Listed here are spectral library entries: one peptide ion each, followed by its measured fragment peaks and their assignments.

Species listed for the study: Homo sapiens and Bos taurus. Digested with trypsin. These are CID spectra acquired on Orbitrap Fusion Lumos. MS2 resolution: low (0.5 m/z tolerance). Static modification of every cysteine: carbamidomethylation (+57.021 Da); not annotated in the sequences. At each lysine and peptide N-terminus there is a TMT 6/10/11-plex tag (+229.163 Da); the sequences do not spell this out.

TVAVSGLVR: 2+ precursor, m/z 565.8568
230.20 54
300.33 44
303.20 22 a1
331.24 50 b1
332.17 24
363.46 21
426.35 20 y4-18
445.21 74
478.59 51
501.32 35 b3
515.31 49
531.02 19
532.25 45
543.88 51
544.54 74
550.93 52
556.89 96
557.26 100 prec-18^2
557.91 31
600.36 33 b4
603.33 33
669.46 19 b5-18
687.34 32 b5
688.47 31
744.46 55 b6
800.48 86 y8
801.57 33 y8 M+1
801.88 31
802.61 37
815.38 40
857.58 85 b7
858.48 65
901.45 69
956.64 97 b8
957.59 55 b8 M+1
973.55 40
974.58 48
975.55 81
976.55 51
977.58 57
Assignment confidence: very high, 99%

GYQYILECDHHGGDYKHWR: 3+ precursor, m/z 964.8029
509.95 28 y5^2
510.46 13
578.52 10 b3
693.03 29 y9^2
693.63 16
741.26 15
741.71 12
744.01 18
744.53 13
761.54 100 y10^2
762.06 73
762.58 23
854.60 24 b5
855.60 12 y4
913.38 10
928.96 13 b14-18^2
938.04 15 b14^2
938.56 21
938.98 45
939.30 21
939.60 15
967.64 11 b6
1018.68 53 y5
1019.67 28
1096.68 29 b7
1097.68 14 b7 M+1
1247.71 41 y8
1248.70 22 y8 M+1
1359.67 16 b18^2
1360.15 17
1360.66 13
1368.16 14
1368.71 24
1369.20 24
1369.69 21
1370.19 11
1371.67 91 b9
1372.62 56 b9 M+1
1373.64 20
1384.72 12 y9
Assignment confidence: very high, 99%

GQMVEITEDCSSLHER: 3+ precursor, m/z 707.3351
441.24 24 y3
444.62 27
485.93 22
495.03 22 b7^2
502.43 15 y8^2
546.28 29 b3
554.35 13 y4
567.03 13 y9^2
617.41 40
641.35 23 y5
645.37 40 b4
646.34 15 b4 M+1
665.45 67
671.17 14
674.11 28 y11^2
675.14 16
676.28 14
686.42 20
695.51 16
699.20 14
728.40 36 y6
729.38 16 y6 M+1
751.40 65
774.41 100 b5
775.35 44 b5 M+1
887.49 52 b6
888.41 55 y7
889.47 21 y7 M+1
909.07 34 b14^2
938.50 14
973.70 35 b15^2
988.49 14 b7
1003.41 48 y8
1004.45 24 y8 M+1
1039.58 26
1132.45 24 y9
1133.42 17 y9 M+1
1233.55 35 y10
1234.50 17 y10 M+1
1258.61 15
Assignment confidence: very high, 99%